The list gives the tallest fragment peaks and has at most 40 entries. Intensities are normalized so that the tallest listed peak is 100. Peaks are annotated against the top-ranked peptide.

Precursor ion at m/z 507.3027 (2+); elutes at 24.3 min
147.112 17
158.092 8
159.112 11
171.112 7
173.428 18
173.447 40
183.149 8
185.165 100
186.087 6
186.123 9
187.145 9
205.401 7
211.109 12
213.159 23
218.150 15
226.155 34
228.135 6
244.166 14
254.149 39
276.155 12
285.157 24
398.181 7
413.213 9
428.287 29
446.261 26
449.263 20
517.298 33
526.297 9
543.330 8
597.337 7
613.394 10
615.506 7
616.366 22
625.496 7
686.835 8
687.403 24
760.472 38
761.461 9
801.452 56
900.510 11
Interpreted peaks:
- 147.11: y1 +K
- 276.16: y2 +E
- 446.26: y4 +GI
- 517.30: y5 +A
- 616.37: y6 +V
- 687.40: y7 +A
- 801.45: y8 +N
- 900.51: y9 +V
- 213.16: b2 +IV
- 185.17: a2
- 158.09: NA-CO internal
- 171.11: AV internal
- 186.09: NA internal
- 228.14: VAG internal
- 285.16: VNA internal
Leading candidate: IVNAVAGIEK
How sure: 0.99
Modified residues: none | Molecular formula: C45H80N12O14 | Theoretical neutral mass: 1012.5917 Da | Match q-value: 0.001 | Protein: Type III pantothenate kinase (coaX, Q181F7) | Location: 111-120 | Organism: Clostridioides difficile | Stretches of unproven order: G7-I8

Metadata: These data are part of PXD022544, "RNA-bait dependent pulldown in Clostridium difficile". Organism(s): Clostridioides difficile 630. Proteins were digested with trypsin. The fragmentation method was HCD, and the measurements were made on Orbitrap Fusion.